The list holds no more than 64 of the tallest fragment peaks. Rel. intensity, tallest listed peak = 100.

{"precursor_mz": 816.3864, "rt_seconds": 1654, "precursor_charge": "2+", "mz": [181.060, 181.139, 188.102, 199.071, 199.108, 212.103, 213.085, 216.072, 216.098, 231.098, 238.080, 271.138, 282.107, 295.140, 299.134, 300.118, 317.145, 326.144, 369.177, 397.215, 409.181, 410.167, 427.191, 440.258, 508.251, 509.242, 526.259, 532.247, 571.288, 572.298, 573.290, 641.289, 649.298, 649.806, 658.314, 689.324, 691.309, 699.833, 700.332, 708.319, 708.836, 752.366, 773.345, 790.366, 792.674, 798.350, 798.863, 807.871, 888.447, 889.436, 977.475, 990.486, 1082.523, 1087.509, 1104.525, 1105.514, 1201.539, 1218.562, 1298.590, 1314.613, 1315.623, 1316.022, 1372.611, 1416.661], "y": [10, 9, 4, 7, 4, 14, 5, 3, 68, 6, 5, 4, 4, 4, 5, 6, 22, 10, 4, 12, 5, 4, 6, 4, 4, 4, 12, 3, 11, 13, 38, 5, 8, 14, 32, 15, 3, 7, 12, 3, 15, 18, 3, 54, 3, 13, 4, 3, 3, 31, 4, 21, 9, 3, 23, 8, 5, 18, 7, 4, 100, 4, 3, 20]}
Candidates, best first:
#1 SQTPNNTVTYESER[Label:13C(6)]: very high, 99%
Molecular formula: C60[13C]6H104N20O28 | Calculated mass: 1630.7530 Da | Intensity explained: 72% | Cleavages seen: 11 of 13
Fragment annotation: y11 at 1315.623, b2 at 216.098, y6 at 790.366, y11^2+ at 658.314, y7 at 889.436, y9 at 1104.525, b3 at 317.145, y8 at 990.486, y12 at 1416.661, y10 at 1218.562, y5 at 689.324, y12^2+ at 708.836, y11-NH3^2+ at 649.806, int PN at 212.103, y12-NH3^2+ at 700.332, y3 at 397.215, y4 at 526.259, int PNN at 326.144, y1 at 181.139, y12-H2O^2+ at 699.833, y11-NH3 at 1298.590, b2-NH3 at 199.071, b3-NH3 at 300.118, int TPNN at 427.191, y10-NH3 at 1201.539, b3-H2O at 299.134, a2 at 188.102, int TP at 199.108, y4-H2O at 508.251, y9-NH3 at 1087.509, y6-NH3 at 773.345, prec-NH3^2+ at 807.871

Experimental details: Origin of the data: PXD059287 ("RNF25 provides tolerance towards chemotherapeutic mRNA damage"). The specimen is from Homo sapiens. SILAC HAP1 lysates (RIPA, 500 mM NaCl, sonication) pooled 1:1:1, acetone precipitated, trypsin digested; diGly antibody or TiO2 enrichment, SCX fractionation, StageTips; nanoLC C18 55 cm, DDA top15 HCD on Orbitrap. The proteins were cleaved with trypsin. Measured on Q Exactive Plus (HCD).